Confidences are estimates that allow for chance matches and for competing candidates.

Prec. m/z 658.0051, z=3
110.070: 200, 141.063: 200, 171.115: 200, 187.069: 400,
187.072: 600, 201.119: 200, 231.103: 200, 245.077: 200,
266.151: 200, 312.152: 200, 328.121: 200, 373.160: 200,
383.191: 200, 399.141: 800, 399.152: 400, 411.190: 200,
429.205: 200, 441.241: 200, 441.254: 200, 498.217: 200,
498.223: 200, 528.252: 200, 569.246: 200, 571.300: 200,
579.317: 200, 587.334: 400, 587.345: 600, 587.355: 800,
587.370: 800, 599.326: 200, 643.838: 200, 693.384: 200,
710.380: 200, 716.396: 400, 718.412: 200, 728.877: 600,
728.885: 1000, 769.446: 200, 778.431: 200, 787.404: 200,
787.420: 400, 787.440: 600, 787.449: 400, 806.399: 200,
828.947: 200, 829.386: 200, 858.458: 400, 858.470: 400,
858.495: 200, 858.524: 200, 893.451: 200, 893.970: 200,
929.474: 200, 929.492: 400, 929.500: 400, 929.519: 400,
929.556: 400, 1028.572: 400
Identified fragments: {"y6": 587.36, "y7 +E": 716.40, "y8 +A": 787.44, "y9 +A": 858.47, "y10 +A": 929.50, "y11 +V": 1028.57, "y12²⁺ +E": 579.32, "y13²⁺ +E": 643.84, "y15²⁺ +AV": 728.89, "y16²⁺ +V": 778.43, "y17²⁺ +T": 828.95, "y18²⁺ +E": 893.45, "b2 +AD": 187.07, "b4-H2O": 399.15, "b5-H2O": 498.22, "b6-H2O": 569.25}
Rank 1: ADETVAVEEVAAAEPASGKK (confidence 0.99)
Modifications: none; Chemical formula: C83H138N22O33; Calculated mass: 1970.9797 Da; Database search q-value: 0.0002; Protein: Uncharacterized protein (CHLRE_13g567450v5, A8HRZ0); Location: 2-21; Precursor neutral mass: 1970.993 Da; Stretches of unproven order: A1-D2, A6-V7, P15-K20

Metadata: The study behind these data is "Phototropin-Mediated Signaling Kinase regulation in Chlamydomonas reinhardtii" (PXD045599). Species of origin: Chlamydomonas reinhardtii. The enzyme used for digestion was trypsin. Acquired on TripleTOF 5600.